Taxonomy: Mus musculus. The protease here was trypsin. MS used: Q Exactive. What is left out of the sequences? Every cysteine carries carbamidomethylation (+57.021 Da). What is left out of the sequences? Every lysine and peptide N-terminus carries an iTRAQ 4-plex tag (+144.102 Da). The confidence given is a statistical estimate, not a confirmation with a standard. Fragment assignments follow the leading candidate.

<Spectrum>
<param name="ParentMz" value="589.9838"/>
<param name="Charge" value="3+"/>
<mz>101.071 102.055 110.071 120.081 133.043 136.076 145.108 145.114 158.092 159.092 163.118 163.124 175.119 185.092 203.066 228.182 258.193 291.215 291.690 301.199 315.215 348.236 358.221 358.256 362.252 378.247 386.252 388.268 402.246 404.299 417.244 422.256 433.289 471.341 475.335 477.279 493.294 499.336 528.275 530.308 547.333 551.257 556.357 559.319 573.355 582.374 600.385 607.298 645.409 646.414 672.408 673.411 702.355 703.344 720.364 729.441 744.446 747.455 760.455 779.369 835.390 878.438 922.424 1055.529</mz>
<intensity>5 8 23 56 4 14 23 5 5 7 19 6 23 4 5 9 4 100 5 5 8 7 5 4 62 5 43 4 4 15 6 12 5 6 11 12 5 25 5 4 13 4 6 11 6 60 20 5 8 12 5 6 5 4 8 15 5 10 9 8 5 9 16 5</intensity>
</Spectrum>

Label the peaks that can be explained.
| m/z | ion |
|---|---|
| 102.055 | immonium E |
| 120.081 | immonium F |
| 145.108 | tag ion |
| 203.066 | SD internal |
| 291.215 | y1 |
| 315.215 | b2 |
| 358.256 | a3 |
| 362.252 | y2 |
| 386.252 | b3 |
| 471.341 | a4 |
| 477.279 | y3 |
| 499.336 | b4 |
| 582.374 | b5-H2O |
| 600.385 | b5 |
| 702.355 | y5-H2O |
| 703.344 | y5-NH3 |
| 720.364 | y5 |
| 729.441 | b6-H2O |
| 747.455 | b6 |
| 835.390 | y6 |
| 922.424 | y7 |

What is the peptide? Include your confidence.
GLAITFVSDENDAK (0.99)

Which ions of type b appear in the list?
b2, b3, b4, b5 and b6.

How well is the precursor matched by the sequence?
Using the theoretical m/z of 589.9837, one obtains an error of +0.1 ppm.